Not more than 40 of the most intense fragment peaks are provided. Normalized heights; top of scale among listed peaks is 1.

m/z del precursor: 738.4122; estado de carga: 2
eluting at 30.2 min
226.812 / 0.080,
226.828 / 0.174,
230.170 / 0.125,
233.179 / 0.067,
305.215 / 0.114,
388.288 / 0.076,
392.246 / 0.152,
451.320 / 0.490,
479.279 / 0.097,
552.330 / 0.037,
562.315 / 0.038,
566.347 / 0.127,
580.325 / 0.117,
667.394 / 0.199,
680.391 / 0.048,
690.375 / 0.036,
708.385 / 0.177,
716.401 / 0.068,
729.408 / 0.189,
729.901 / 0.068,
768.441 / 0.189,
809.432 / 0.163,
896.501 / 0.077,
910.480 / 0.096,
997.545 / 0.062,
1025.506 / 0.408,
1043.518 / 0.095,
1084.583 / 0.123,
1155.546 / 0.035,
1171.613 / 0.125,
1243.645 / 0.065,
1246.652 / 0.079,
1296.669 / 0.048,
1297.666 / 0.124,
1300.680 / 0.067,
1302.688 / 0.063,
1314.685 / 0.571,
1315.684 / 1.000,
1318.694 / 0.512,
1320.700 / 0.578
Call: [+304.2071]-SSTQTTDK[+304.2071]
Probability: 99%
Molecular formula: C49[13C]14H108N12[15N]4O23
Calculated monoisotopic mass: 1474.8124 Da
Intensity explained: 43%
Backbone bonds with an ion: 7 of 7
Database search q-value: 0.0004
From protein: DUF3108 domain-containing protein (Bd1501, Q6MMX2)
Location: 80-87
Precursor neutral mass: 1474.810 Da
Order taken from the database: none
Peak identities:
451.320 → y1
566.347 → y2
667.394 → y3
768.441 → y4
896.501 → y5
997.545 → y6
1084.583 → y7
392.246 → b1
479.279 → b2
580.325 → b3
708.385 → b4
809.432 → b5
910.480 → b6
1025.506 → b7
562.315 → b3-H2O
690.375 → b4-H2O
552.330 → a3
680.391 → a4
729.408 → parent-H2O^2+
729.901 → parent-NH3^2+
305.215 → cleaved tag

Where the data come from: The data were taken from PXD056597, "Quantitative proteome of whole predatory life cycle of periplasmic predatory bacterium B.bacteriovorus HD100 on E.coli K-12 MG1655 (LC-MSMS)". Origin (species): Bdellovibrio bacteriovorus HD100. Sample conditions: strain: HD100 and K-12 MG1655; material: cell pellet; genotype: wild type; medium: Ca/HEPES buffer. Protease for the digest: trypsin. The mass spectrometer was Orbitrap Fusion Lumos.